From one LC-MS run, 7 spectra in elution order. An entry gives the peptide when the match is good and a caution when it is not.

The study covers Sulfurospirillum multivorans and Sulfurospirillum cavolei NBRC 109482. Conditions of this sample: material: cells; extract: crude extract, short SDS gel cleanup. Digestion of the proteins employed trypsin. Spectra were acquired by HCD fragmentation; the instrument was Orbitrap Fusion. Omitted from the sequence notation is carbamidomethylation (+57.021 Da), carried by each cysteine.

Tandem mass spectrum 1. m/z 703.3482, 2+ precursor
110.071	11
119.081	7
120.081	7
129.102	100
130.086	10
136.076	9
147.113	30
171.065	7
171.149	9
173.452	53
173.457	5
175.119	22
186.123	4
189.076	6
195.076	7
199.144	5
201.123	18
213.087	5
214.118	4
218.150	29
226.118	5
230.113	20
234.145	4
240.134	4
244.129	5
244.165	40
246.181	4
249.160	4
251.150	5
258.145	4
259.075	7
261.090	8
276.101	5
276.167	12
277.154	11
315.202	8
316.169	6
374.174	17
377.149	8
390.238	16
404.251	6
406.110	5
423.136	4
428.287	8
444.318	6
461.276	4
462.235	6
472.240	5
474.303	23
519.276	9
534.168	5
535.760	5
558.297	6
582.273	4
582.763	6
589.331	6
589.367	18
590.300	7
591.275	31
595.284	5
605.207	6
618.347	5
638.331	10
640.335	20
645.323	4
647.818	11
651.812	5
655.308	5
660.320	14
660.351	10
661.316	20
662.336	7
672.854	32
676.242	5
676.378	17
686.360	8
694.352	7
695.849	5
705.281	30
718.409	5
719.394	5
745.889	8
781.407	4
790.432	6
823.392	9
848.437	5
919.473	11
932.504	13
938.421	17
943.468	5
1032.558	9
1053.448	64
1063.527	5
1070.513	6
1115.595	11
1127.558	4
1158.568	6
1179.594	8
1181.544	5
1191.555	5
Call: unidentified
Precursor neutral mass: 1404.682 Da

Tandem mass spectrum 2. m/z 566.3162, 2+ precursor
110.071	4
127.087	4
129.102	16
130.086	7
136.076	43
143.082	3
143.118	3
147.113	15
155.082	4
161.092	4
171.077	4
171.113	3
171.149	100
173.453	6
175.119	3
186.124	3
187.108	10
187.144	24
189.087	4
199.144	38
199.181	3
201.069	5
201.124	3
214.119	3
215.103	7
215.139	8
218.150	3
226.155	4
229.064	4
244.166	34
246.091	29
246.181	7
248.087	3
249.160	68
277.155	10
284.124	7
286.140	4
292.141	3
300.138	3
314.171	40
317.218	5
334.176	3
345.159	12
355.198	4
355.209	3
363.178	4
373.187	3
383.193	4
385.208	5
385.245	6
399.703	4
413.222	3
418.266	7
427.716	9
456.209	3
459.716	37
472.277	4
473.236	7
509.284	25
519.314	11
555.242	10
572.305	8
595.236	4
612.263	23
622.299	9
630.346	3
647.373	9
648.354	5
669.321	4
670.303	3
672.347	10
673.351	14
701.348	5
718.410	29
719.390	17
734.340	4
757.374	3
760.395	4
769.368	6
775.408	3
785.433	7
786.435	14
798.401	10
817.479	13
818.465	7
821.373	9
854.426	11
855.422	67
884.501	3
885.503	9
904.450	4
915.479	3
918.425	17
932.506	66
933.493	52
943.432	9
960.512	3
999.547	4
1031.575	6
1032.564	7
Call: unassigned
Precursor neutral mass: 1130.618 Da

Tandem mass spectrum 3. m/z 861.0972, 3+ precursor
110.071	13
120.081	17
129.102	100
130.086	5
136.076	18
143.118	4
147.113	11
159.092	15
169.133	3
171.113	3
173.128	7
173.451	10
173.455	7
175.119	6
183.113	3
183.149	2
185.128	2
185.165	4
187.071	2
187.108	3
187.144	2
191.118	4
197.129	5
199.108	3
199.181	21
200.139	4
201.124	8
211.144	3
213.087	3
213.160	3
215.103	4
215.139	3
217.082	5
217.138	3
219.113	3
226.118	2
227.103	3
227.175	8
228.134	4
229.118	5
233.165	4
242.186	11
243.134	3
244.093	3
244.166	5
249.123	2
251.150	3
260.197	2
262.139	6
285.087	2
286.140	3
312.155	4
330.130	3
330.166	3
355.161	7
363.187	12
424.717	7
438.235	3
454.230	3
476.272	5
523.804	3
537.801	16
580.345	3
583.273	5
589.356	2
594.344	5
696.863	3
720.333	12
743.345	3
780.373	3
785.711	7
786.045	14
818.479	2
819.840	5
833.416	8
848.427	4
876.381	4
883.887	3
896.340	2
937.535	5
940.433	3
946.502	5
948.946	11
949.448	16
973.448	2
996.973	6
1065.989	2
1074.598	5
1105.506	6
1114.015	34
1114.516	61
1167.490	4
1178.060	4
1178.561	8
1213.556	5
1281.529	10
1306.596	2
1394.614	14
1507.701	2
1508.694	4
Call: no peptide assigned
Precursor neutral mass: 2580.270 Da

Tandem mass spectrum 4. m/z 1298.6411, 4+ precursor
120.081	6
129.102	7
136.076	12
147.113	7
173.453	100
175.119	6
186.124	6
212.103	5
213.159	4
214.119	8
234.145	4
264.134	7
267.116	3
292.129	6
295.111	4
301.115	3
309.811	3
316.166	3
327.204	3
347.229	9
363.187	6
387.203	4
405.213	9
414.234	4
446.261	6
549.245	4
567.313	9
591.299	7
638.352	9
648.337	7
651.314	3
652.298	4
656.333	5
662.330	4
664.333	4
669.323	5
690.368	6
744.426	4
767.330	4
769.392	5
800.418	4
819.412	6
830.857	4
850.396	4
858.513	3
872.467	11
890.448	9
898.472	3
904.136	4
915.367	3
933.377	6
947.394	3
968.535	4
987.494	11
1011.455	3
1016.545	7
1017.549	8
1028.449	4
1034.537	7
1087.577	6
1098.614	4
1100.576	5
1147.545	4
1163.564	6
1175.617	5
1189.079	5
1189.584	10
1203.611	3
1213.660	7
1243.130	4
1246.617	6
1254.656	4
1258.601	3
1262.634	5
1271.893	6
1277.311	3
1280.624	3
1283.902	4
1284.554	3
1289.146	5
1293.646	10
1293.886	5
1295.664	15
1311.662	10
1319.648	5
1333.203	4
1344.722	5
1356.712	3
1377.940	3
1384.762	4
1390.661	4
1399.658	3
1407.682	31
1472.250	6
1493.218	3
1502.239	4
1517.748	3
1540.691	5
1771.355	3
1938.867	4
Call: not identified
Precursor neutral mass: 5190.535 Da

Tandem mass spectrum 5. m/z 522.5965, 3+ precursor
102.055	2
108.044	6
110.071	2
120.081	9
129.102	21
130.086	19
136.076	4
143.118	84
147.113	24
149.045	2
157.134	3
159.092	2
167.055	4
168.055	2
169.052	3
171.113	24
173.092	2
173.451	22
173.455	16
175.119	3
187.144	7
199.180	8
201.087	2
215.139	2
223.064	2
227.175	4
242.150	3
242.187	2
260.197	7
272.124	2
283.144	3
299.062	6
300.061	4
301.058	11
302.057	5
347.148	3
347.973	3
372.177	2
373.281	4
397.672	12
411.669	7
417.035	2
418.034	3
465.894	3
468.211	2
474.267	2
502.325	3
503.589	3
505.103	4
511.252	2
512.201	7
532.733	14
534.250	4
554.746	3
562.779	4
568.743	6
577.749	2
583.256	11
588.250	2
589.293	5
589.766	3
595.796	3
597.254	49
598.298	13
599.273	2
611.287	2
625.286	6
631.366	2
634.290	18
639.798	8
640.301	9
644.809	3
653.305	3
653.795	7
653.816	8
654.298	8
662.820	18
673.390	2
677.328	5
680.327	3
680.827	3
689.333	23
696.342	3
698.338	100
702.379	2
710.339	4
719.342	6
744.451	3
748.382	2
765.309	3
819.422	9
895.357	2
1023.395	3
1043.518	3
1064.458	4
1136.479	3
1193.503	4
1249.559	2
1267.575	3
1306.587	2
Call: unidentified
Precursor neutral mass: 1564.768 Da

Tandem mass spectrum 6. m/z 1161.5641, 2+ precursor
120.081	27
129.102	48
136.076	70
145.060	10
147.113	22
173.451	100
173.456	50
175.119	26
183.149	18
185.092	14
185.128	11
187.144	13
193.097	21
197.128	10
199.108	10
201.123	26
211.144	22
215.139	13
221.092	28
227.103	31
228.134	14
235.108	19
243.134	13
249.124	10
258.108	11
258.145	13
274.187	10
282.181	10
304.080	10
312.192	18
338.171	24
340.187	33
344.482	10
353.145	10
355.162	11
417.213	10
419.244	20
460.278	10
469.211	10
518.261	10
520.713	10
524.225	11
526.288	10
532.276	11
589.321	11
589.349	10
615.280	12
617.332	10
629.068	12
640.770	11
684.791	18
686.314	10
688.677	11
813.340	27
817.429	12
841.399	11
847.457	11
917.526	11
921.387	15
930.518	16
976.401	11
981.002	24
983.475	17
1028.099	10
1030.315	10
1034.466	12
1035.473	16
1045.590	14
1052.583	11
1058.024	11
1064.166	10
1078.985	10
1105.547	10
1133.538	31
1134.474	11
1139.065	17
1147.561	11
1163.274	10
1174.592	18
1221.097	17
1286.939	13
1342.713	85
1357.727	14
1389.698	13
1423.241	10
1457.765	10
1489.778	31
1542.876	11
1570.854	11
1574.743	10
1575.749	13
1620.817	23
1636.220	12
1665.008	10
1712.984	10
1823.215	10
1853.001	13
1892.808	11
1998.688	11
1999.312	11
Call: VTLCGSKALDYDDVEPNIANK [outside chance]
Precursor neutral mass: 2321.114 Da
Assignments: y(1) = 147.11; b(2) = 201.12; b(8) = 817.43; b(9) = 930.52; y(1)-H2O = 129.10; imm(Y) = 136.08

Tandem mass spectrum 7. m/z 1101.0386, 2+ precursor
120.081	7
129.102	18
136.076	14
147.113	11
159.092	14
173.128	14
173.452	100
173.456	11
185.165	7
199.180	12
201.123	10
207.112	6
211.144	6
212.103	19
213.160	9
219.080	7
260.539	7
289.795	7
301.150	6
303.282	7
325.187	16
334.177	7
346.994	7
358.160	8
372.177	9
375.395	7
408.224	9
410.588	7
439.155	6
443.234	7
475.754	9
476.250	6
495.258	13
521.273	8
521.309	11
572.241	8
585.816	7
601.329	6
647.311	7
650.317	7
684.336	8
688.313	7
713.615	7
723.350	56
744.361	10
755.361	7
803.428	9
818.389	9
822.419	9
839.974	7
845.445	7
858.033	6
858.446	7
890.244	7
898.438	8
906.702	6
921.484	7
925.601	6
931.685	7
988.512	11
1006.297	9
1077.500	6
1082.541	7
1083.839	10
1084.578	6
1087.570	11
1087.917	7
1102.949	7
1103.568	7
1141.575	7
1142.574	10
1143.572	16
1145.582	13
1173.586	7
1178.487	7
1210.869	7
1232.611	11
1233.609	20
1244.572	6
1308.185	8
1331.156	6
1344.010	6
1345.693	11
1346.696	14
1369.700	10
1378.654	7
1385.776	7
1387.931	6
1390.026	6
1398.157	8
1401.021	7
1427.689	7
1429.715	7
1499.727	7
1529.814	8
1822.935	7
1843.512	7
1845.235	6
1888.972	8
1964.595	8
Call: SMIEELAGDIGFAINSFMQK [uncertain]
Precursor neutral mass: 2200.063 Da
Assignments: y(1) = 147.11; y(10) = 1142.57; y(13) = 1427.69; b(2) = 219.08; y(1)-H2O = 129.10; b(5)-H2O = 572.24; b(14)-H2O = 1429.72; imm(F) = 120.08
Likely interfering peptide: AMLEDIAIISGGEVISEELGR (2+, m/z 1101.57): b(7) = 744.36; y(7) = 803.43; y(11) = 1145.58; y(12) = 1232.61; y(13) = 1345.69; y(15) = 1529.81